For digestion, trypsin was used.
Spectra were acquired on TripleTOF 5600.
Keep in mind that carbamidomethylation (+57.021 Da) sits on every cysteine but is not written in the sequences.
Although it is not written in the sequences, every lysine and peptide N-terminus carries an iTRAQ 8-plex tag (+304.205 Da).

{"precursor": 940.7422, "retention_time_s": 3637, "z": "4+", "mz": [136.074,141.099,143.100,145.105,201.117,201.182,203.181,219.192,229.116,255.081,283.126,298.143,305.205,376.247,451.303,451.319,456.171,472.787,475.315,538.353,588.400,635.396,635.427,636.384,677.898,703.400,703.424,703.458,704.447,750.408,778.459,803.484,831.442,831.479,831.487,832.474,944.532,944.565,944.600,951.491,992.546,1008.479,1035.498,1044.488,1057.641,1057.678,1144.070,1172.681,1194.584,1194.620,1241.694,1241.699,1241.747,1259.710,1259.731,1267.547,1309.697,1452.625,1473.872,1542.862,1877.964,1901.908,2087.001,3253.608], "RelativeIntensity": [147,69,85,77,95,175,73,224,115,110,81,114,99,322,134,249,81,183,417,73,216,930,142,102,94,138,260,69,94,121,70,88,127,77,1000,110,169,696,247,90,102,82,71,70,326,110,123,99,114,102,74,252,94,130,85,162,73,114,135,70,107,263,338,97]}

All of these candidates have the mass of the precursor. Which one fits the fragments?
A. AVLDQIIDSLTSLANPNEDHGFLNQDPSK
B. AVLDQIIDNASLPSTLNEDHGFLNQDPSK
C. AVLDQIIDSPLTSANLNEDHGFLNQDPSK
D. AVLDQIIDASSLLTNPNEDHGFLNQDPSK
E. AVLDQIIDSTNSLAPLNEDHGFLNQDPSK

A, namely AVLDQIIDSLTSLANPNEDHGFLNQDPSK. b and y ion matches: 20 for A, 13 for B, 14 for C, 15 for D and 14 for E.

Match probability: 99%
Annotation:
LD internal 229.116
b1 376.247
y1 451.319
PNED internal 456.171
b2 475.315
y2 538.353
b3 588.400
y3 635.396
b4 703.424
a5 803.484
b5 831.487
b6 944.565
y6 992.546
y15^2+ 1008.479
y16-17^2+ 1035.498
b7 1057.641
y18^2+ 1144.070
b8 1172.681
y19^2+ 1194.584
b9-18 1241.699
b9 1259.710
y9 1309.697
b11 1473.872
b12-18 1542.862
y14 1901.908
y16 2087.001